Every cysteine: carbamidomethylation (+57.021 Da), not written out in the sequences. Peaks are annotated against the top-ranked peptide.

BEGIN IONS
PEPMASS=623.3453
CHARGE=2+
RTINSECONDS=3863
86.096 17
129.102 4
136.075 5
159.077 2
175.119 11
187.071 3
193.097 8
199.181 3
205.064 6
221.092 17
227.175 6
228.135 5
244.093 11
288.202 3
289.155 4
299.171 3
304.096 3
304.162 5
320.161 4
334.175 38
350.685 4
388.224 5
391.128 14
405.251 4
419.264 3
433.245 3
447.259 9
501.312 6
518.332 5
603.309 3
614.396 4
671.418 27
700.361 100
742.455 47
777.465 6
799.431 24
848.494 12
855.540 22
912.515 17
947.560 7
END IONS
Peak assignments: 86.10 (immonium L/I); 136.08 (immonium Y); 175.12 (y1); 193.10 (a2); 199.18 (int. LL-CO); 221.09 (b2); 227.18 (int. LL); 304.16 (y2); 334.18 (b3); 350.69 (y6++); 419.26 (a4); 447.26 (b4); 603.31 (y5); 700.36 (y6); 799.43 (y7); 912.52 (y8)
Top candidate: GYLLVPGLEER
P(correct): 99%
Modified residues: none
Molecular formula: C57H92N14O17
Theoretical neutral mass: 1244.6765 Da
Error: -0.4 ppm
Share of listed intensity explained: 56%
Protein's organism: Sordaria macrospora
Likely interfering peptide: DAGM(+15.99)IAGLNVLR, 2+, precursor 623.33. Ions: 187.07 (b2); 244.09 (b3); 288.20 (y2); 391.13 (b4); 501.31 (y4); 614.40 (y5); 671.42 (y6); 742.46 (y7); 855.54 (y8)

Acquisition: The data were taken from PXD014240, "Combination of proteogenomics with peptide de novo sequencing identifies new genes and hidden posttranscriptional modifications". The sample was taken from Sordaria macrospora. Sample details: strain: R19027 (wild type); genotype: wild type; genome: PRJNA391581; material: mycelium; time: 7 days; medium: BMM liquid medium; method: trypsin digestion, pH 8. Digestion of the proteins employed trypsin.